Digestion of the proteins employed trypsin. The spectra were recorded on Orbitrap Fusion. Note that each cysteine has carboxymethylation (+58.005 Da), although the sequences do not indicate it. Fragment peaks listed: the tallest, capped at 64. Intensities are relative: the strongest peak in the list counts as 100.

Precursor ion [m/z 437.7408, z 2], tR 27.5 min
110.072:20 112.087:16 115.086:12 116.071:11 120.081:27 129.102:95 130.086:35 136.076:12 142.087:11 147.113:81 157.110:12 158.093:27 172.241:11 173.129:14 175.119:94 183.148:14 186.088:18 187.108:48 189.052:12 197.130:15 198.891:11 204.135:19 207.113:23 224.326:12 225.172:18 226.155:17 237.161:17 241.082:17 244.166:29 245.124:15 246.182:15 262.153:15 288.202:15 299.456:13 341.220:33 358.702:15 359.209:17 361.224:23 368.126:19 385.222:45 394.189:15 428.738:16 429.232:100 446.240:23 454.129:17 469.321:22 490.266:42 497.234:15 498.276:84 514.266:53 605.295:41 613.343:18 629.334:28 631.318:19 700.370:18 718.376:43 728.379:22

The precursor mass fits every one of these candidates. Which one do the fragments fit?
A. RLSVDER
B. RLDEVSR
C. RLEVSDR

B.

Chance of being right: 0.99
Identified fragments: 175.119 y1+, 262.153 y2+, 361.224 y3+, 490.266 y4+, 605.295 y5+, 718.376 y6+, 385.222 b3+, 514.266 b4+, 613.343 b5+, 700.370 b6+, 157.110 y1-H2O+, 158.093 y1-NH3+, 245.124 y2-NH3+, 497.234 b4-NH3+, 428.738 prec-H2O++, 429.232 prec-NH3++, 112.087 imm. R-NH3